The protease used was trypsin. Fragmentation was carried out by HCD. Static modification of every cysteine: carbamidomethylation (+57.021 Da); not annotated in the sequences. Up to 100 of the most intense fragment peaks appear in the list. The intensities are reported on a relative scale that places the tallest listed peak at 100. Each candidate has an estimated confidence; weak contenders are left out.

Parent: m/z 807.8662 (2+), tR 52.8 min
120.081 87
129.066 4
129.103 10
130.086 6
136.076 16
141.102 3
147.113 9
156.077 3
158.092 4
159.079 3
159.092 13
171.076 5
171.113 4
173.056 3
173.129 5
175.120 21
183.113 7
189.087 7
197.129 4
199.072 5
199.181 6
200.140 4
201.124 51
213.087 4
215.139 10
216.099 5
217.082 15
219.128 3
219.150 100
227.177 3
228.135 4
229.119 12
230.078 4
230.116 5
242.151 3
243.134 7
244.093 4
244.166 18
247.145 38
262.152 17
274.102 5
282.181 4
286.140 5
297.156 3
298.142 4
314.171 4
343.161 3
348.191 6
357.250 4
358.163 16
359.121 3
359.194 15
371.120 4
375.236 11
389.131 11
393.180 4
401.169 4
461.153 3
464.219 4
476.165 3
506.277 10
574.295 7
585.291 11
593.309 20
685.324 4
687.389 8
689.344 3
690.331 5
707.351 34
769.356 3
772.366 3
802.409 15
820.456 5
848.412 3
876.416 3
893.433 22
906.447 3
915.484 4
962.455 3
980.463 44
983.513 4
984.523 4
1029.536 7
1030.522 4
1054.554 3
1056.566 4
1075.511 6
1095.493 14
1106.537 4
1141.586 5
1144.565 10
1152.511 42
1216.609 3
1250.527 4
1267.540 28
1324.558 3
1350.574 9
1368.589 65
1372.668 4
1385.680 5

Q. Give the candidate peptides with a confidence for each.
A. FVTDGDSWNSMISR
Estimated probability: 0.99
Runners-up: n/a

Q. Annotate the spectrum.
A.
- immonium F, 120.081
- y1-NH3, 158.092
- immonium W, 159.092
- internal DG, 173.056
- internal VT-CO, 173.129
- y1, 175.120
- internal VT-H2O, 183.113
- internal TD-CO, 189.087
- internal TD-H2O, 199.072
- internal VT, 201.124
- internal TD, 217.082
- a2, 219.150
- b2, 247.145
- y2, 262.152
- internal TDG, 274.102
- b3, 348.191
- y3, 375.236
- internal TDGD, 389.131
- y4, 506.277
- y5, 593.309
- y6-H2O, 689.344
- y6-NH3, 690.331
- y6, 707.351
- y7, 893.433
- y8-H2O, 962.455
- y8, 980.463
- y9, 1095.493
- y10, 1152.511
- y11, 1267.540
- y12-H2O, 1350.574
- y12, 1368.589
Another precursor seems to contribute: DIGDASAYTQYALPK, charge 2, m/z 806.90; its peaks: y1 147.113, b2 229.119, y2 244.166, b3 286.140, y3 357.250, b4 401.169, y7 820.456, y9 1054.554, y10 1141.586